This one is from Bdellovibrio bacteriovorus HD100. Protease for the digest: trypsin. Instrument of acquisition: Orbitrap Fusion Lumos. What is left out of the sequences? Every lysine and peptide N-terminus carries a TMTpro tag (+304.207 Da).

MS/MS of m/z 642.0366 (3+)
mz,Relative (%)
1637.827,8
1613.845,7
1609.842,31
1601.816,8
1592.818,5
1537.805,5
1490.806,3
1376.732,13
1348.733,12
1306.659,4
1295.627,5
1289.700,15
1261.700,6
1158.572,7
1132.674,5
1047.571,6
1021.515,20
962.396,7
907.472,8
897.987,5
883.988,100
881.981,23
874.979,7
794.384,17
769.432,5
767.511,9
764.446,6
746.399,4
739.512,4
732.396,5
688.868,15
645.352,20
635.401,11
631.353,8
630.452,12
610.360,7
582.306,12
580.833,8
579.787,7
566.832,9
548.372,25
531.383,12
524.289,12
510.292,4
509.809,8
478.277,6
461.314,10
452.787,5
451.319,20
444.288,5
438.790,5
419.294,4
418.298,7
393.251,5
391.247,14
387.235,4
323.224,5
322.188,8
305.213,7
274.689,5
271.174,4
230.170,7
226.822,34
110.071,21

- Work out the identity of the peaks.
  548.372 (y2+), 645.352 (b8++), 451.319 (y1+), 688.868 (b9++), 1289.700 (b8+), 1376.732 (b9+), 1348.733 (y9-H2O+), 524.289 (b6++), 635.401 (y3+), 461.314 (b1+), 580.833 (b7++), 305.213 (cleaved tag), 1261.700 (a8+), 764.446 (y4+), 1047.571 (b6+), 274.689 (y2++), 732.396 (y10++), 769.432 (b4-NH3+), 271.174 (b2-NH3++)

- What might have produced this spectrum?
  - RPPMFNLESPK | 99%

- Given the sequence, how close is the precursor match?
  Theory gives m/z 642.0372; the error is then -0.9 ppm.

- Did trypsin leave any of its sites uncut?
  None were missed.

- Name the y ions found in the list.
  y1, y2, y3, y4 and y10.